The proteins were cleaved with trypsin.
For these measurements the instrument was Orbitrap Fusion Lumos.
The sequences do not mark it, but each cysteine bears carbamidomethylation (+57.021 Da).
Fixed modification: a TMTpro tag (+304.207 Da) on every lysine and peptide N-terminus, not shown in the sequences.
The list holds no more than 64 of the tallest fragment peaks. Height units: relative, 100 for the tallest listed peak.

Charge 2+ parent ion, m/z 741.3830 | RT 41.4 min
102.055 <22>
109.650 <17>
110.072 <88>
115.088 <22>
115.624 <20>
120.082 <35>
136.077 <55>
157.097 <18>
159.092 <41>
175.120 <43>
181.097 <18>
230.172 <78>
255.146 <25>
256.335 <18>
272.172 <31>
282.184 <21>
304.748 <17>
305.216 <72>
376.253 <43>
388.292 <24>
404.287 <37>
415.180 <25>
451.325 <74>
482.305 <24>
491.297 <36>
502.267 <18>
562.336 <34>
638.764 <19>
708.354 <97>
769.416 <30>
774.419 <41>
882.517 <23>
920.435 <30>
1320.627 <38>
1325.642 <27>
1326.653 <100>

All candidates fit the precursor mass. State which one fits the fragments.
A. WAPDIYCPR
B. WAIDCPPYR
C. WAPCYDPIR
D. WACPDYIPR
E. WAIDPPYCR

A
Matches among the b and y ions: 7 for A, 4 for B, 4 for C, 5 for D and 4 for E.

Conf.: confident, 99%
Peak annotations: 136.08 Imm-Y, 159.09 Imm-W, 175.12 y1, 255.15 y2-NH3, 272.17 y2, 305.22 tag ion, 415.18 y3-NH3, 491.30 b1, 562.34 b2, 708.35 y5, 774.42 b4, 920.44 y7